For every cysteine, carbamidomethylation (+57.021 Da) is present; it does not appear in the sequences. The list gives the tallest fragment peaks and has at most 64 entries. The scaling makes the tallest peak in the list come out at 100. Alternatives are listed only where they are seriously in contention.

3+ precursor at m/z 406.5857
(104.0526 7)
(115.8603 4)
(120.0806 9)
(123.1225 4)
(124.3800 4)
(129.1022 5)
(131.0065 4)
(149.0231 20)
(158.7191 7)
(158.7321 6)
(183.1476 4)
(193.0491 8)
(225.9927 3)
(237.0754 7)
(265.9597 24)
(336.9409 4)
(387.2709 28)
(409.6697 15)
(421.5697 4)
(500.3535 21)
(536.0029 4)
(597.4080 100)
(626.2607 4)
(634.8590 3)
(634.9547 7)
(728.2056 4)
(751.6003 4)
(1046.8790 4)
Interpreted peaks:
y5 597.4080
y3 387.2709
y4 500.3535
immonium F 120.0806
immonium M 104.0526
Interpretation: FKMTIPLLVR
Posterior probability: 90%
Error: -1.1 ppm; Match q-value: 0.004; Precursor neutral mass: 1216.735 Da; Residues whose order the peaks leave open: F1-I5, L8-R10

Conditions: The sample was sourced from Homo sapiens. The study identifies interaction partners of the ER protein PDZD8 and of Protrudin (ZFYVE27) to characterise an ER–late endosome membrane contact site. Endogenous proteins were immunoprecipitated from crosslinked HCT116 cells with anti-PDZD8 or anti-Protrudin antibodies, or without antibody as control, in three biological replicates each, and analysed by label-free mass spectrometry. Experimental condition: strain: HCT116; material: cells; treatment: DSP crosslinking; extract: immunoprecipitation, on-bead tryptic digest. The digestion used trypsin. Instrument used: Q Exactive Plus. Fragment m/z values are singly charged equivalents where a charge could be assigned, and as recorded otherwise.